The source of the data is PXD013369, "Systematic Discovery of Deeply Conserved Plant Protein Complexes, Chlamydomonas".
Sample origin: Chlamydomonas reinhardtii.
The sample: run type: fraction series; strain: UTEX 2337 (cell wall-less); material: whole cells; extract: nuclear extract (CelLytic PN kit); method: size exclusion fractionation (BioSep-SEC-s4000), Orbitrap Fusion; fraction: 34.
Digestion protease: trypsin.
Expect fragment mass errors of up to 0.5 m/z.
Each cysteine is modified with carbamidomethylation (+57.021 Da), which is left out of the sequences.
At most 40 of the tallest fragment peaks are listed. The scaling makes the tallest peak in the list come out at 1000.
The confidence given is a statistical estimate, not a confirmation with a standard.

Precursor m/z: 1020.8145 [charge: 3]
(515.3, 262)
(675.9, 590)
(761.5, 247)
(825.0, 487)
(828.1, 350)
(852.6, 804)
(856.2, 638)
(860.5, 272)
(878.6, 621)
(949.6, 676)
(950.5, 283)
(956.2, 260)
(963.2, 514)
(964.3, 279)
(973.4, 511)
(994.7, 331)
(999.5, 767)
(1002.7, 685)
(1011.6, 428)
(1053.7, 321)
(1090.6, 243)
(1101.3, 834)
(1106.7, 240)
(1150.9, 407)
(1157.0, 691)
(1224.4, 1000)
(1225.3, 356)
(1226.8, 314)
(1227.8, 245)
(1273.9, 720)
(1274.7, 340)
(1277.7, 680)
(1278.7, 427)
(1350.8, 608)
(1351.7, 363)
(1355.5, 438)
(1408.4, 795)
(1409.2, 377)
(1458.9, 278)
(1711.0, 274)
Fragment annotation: {"y9": 1011.6, "y12 2+ +PIE": 675.9, "y21 2+": 1101.3, "y22 2+ +V": 1150.9, "y23 2+ +F": 1224.4, "y24 2+ +V": 1273.9, "y25 2+ +Y": 1355.5, "b4": 515.3, "b7 +VFV": 860.5, "b16": 1711.0, "b16 2+": 856.2, "b26 2+": 1408.4, "b6 or y22-H2O 3+": 761.5, "y12 or b25 2+": 1350.8}
Sequences that fit:
1. VDHYVFVSSAGAYKADPIEPMHVEGDAR [high, 90%]
Formula: C136H202N36O43S; Monoisotopic mass: 3059.4447 Da; Error: -7.5 ppm; Explained intensity: 40%; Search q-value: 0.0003; Organism: Chlamydomonas reinhardtii; Precursor neutral mass: 3059.422 Da; Residues whose order the peaks leave open: V1-H3, S8-D16, P17-E19, P20-D26, A27-R28